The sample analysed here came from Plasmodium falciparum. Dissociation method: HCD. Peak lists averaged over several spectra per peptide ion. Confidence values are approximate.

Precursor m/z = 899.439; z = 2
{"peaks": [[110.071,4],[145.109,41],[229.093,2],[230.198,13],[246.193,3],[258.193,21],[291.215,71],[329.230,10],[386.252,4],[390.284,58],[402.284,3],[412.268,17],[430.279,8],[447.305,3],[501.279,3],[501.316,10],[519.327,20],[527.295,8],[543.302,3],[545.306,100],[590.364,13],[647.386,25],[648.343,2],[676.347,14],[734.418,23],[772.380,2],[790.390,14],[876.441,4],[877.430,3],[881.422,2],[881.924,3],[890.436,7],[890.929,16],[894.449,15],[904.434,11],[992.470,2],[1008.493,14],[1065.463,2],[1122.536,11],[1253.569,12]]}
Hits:
  (itraq4)-IATDMNNC(cam)SGAEVK(itraq4)	99%
Modified residues: an iTRAQ 4-plex tag on the N-terminus, carbamidomethylation on C8 and an iTRAQ 4-plex tag on K14
Monoisotopic mass: 1796.8641 Da
Backbone bonds with an ion: 13 of 13
Explained peaks: cleaved tag = 145.109; int(NN) = 229.093; a_1 = 230.198; b_1 = 258.193; y_1 = 291.215; b_2 = 329.230; y_2 = 390.284; a_3 = 402.284; b_3-H2O = 412.268; b_3 = 430.279; y_3-H2O = 501.316; y_3 = 519.327; b_4-H2O = 527.295; b_4 = 545.306; y_4 = 590.364; y_5 = 647.386; a_5 = 648.343; b_5 = 676.347; y_6 = 734.418; b_6-H2O = 772.380; b_6 = 790.390; y_7-H2O = 876.441; y_7-NH3 = 877.430; p-H2O^2+ = 890.436; p-NH3^2+ = 890.929; y_7 = 894.449; b_7 = 904.434; y_8 = 1008.493; y_9 = 1122.536; y_10 = 1253.569